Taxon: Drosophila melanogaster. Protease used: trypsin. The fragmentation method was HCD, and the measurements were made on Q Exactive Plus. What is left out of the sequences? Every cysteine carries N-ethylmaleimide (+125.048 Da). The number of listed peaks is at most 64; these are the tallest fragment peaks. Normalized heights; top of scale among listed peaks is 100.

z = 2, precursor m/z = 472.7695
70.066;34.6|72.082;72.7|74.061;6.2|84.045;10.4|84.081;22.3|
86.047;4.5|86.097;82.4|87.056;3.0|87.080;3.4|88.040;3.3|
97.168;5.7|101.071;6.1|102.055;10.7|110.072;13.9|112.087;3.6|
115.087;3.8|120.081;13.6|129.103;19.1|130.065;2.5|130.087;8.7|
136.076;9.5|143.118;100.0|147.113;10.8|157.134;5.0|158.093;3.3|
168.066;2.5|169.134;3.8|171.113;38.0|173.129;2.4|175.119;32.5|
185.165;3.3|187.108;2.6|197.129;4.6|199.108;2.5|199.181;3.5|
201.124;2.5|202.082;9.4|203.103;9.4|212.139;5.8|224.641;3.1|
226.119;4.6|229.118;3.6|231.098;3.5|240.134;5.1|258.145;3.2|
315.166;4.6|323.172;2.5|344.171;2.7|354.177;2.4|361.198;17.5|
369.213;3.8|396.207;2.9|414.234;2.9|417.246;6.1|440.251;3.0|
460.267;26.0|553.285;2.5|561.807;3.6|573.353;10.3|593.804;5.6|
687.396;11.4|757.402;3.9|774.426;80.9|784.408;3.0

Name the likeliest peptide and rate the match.
1. AVSNIVWR (almost certain)

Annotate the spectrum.
a2 = 143.118, immonium L/I = 86.097, y6 = 774.426, immonium V = 72.082, b2 = 171.113, y1 = 175.119, y3 = 460.267, y2 = 361.198, y5 = 687.396, y4 = 573.353, internal SN = 202.082, b3-H2O = 240.134, internal SNI = 315.166, y6-NH3 = 757.402, immonium R-NH3 = 112.087, y1-NH3 = 158.093, b3 = 258.145, immonium N = 87.056, internal VSNI = 414.234, y2-NH3 = 344.171, internal VS = 187.108, b4-H2O = 354.177

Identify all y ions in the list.
y1, y2, y3, y4, y5 and y6.

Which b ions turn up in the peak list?
b2 and b3.

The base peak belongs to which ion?
It is a2 at m/z 143.118: the first 2 residues (AV), charge 1+, minus CO.

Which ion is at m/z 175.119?
m/z: 175.119 | Ion: y1 | Description: the last residue (R), charge 1+